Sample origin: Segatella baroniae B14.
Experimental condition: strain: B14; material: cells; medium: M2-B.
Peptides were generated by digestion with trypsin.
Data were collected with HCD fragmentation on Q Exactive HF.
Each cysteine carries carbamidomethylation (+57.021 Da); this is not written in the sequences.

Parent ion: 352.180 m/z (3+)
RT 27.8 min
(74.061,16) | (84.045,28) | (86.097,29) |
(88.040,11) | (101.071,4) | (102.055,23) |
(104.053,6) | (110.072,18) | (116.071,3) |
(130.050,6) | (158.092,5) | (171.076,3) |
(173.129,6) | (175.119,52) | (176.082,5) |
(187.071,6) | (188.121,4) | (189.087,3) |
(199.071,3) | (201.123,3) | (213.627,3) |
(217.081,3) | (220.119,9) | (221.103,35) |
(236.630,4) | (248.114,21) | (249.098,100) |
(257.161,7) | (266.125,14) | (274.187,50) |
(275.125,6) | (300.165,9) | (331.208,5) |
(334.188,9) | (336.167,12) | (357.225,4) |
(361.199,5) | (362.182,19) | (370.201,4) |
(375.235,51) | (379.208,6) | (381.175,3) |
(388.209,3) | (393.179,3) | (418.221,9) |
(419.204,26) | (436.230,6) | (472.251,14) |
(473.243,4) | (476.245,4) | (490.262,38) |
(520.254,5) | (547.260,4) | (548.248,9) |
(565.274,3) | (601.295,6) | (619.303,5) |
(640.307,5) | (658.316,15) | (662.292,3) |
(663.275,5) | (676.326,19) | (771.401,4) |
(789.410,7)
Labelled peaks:
  175.119 y1
  274.187 y2
  375.235 y3
  188.121 y3^2+
  490.262 y4
  619.303 y5
  676.326 y6
  789.410 y7
  266.125 b2
  379.208 b3
  436.230 b4
  565.274 b5
  158.092 y1-NH3
  257.161 y2-NH3
  357.225 y3-H2O
  472.251 y4-H2O
  236.630 y4-H2O^2+
  601.295 y5-H2O
  658.316 y6-H2O
  771.401 y7-H2O
  248.114 b2-H2O
  249.098 b2-NH3
  361.199 b3-H2O
  362.182 b3-NH3
  418.221 b4-H2O
  419.204 b4-NH3
  547.260 b5-H2O
  548.248 b5-NH3
  662.292 b6-H2O
  663.275 b6-NH3
  101.071 a1
  173.129 internal TV-CO
  187.071 internal GE
  189.087 internal DT-CO
  199.071 internal DT-H2O
  201.123 internal TV
  217.081 internal DT
  74.061 immonium T
  84.045 immonium E-H2O
  86.097 immonium L/I
  88.040 immonium D
  102.055 immonium E
  110.072 immonium H
Ranking:
1. QHIGEDTVR (prob. 99%)
Elemental formula: C43H71N15O16; Matched intensity: 83%; Bond coverage: 7 of 8; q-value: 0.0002; Protein: ATP synthase subunit beta (atpD, D8DW44); Location: 54-62; Species: Segatella baroniae; Stretches of unproven order: Q1-H2